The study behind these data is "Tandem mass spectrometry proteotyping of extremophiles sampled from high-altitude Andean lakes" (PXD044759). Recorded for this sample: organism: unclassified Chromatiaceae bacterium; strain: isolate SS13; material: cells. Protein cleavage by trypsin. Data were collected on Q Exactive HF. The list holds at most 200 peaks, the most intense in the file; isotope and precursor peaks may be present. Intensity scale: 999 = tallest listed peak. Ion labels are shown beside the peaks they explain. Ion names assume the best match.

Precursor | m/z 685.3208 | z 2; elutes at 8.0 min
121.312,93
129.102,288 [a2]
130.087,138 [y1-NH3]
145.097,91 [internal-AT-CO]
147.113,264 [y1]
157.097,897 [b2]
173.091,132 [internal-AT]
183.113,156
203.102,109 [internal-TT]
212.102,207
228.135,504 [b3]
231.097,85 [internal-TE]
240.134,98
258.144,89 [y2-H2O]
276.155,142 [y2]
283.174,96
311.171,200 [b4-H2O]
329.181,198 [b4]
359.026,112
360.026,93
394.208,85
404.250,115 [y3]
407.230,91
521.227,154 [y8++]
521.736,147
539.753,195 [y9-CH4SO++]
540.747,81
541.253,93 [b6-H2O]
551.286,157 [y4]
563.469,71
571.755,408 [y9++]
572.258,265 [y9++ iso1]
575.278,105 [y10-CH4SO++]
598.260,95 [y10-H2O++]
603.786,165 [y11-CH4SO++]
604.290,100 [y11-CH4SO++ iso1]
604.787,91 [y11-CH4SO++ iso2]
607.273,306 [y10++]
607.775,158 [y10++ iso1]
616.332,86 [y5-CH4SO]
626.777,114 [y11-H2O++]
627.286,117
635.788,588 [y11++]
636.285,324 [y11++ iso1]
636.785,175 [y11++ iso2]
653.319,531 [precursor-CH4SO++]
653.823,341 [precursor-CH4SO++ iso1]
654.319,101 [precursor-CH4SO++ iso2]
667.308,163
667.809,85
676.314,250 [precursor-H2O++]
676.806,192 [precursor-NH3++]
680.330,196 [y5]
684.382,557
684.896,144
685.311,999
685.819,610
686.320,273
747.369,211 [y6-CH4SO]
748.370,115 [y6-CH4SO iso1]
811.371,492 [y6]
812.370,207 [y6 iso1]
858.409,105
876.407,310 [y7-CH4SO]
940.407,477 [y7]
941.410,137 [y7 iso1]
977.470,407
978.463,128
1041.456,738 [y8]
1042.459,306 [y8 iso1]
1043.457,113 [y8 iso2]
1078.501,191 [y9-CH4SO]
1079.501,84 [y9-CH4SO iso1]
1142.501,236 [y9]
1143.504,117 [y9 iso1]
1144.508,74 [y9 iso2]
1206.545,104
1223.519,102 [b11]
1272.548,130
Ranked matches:
1) VGATTEMEM(ox)KEK [99%]
Mods: oxidation on M9; Elemental formula: C55H96N14O22S2; Error: +0.4 ppm; Intensity explained: 71%; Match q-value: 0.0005; Measured neutral mass: 1368.627 Da; Order not fixed by the main ion series: none